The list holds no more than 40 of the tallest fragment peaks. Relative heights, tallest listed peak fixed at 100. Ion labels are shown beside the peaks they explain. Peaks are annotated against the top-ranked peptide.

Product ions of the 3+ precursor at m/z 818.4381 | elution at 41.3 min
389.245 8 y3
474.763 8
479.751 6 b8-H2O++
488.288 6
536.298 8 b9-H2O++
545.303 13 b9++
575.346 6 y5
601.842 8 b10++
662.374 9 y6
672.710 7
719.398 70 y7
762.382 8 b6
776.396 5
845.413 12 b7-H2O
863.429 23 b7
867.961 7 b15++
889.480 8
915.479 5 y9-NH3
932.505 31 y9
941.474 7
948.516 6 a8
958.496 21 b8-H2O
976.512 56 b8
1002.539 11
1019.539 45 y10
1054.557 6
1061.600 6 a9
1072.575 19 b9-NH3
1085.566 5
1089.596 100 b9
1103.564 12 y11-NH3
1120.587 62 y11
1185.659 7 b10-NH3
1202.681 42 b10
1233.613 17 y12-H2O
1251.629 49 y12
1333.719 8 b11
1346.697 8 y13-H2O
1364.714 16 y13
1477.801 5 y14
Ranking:
1) TVDFK[Carbamidomethyl]NTLLIMTSNVGSSVIEK: tentative, 45%
2) TVD[Carbamidomethyl]FKNTLLIMTSNVGSSVIEK: speculative, 10%
3) [Carbamidomethyl]-TVDFKNTLLIMTSNVGSSVIEK: speculative, 10%
Precursor neutral mass: 2452.292 Da

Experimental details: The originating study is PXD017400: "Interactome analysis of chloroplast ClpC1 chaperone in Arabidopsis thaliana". Organism: Arabidopsis thaliana. The sample: material: rosette leaf, StrepTactin affinity eluate. Protein cleavage by trypsin. MS used: Q Exactive.